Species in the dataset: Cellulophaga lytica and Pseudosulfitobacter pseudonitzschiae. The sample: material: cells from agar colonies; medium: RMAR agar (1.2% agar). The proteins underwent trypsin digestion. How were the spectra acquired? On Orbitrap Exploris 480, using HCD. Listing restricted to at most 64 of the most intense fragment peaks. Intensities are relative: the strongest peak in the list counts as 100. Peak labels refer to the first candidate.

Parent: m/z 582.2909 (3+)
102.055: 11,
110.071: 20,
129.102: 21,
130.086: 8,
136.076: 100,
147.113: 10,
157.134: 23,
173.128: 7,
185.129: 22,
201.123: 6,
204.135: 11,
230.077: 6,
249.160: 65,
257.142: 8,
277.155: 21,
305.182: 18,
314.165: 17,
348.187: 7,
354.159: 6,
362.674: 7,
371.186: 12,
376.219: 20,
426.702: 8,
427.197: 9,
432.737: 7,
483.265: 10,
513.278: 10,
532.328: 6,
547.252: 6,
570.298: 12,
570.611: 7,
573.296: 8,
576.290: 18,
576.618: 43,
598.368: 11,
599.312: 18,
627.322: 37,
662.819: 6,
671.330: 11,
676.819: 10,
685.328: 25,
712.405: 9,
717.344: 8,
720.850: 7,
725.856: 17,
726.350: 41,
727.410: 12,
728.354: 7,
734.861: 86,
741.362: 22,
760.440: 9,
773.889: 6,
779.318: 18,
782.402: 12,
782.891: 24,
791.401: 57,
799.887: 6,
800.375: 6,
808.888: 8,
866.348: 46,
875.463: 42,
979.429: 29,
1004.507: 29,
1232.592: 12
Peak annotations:
147.113: y1 +K
204.135: y2 +G
305.182: y3 +T
513.278: y5 +HA
257.142: y5^2
570.298: y6 +G
627.322: y7 +G
314.165: y7^2
741.362: y8 +N
371.186: y8^2
734.861: y14^2
791.401: y15^2 +L
277.155: b2 +YL
376.219: b3 +V
532.328: b4 +R
760.440: b6 +VE
875.463: b7 +D
1004.507: b8 +E
1232.592: b11 +NGG
685.328: b12^2 +H
720.850: b13^2 +A
799.887: b15^2 +TG
129.102: y1-H2O
130.086: y1-NH3
362.674: y8-NH3^2
426.702: y9-H2O^2
427.197: y9-NH3^2
725.856: y14-H2O^2
726.350: y14-NH3^2
782.402: y15-H2O^2
782.891: y15-NH3^2
676.819: b12-NH3^2
249.160: a2
576.290: parent-H2O^3
576.618: parent-NH3^3
102.055: imm. E
110.071: imm. H
136.076: imm. Y
Candidate peptides:
1. YLVRVEDENGGHATGK (99%)
Chemical formula: C74H117N23O26 | Calculated mass: 1743.8540 Da | Error: -1.8 ppm | Matched intensity: 74% | Bonds covered: 14 of 15 | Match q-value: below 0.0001 | Order taken from the database: V5-E6